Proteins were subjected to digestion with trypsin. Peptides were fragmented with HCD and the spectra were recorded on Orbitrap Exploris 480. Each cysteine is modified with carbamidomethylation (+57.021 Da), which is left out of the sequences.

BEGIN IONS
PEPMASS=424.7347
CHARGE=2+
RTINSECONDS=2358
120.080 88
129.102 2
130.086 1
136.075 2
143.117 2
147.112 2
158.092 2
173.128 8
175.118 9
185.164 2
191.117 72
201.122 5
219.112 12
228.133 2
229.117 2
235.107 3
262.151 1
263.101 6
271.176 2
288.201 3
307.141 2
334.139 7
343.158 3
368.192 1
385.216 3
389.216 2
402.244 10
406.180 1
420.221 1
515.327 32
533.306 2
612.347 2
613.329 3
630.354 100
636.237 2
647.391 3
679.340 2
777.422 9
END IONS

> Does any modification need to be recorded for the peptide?
Yes, it carries deamidation on N3.

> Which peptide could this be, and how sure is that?
AFN(deam)NLIR 85%; alternatively AFN(deam)LNIR 10%
The peaks leave doubt about the order of one residue pair.

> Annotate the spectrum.
630.354 -> y5, 120.080 -> Imm-F, 191.117 -> a2, 515.327 -> y4, 219.112 -> b2, 175.118 -> y1, 777.422 -> y6, 334.139 -> b3, 263.101 -> int(FN(deam)), 343.158 -> int(N(deam)NL), 288.201 -> y2, 235.107 -> int(FN(deam)-CO), 613.329 -> y5-NH3, 389.216 -> y6++, 271.176 -> y2-NH3, 228.133 -> int(NL), 158.092 -> y1-NH3

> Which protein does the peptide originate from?
Cytoplasmic aconitate hydratase (aco-1, Q23500), residues 2 to 8.

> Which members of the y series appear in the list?
y1, y2, y4, y5 and y6.

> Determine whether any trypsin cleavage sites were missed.
Zero missed sites.

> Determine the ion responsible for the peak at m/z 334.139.
The peak at m/z 334.139 is the ion b3, which here means the first 3 residues (AFN), charge 1+.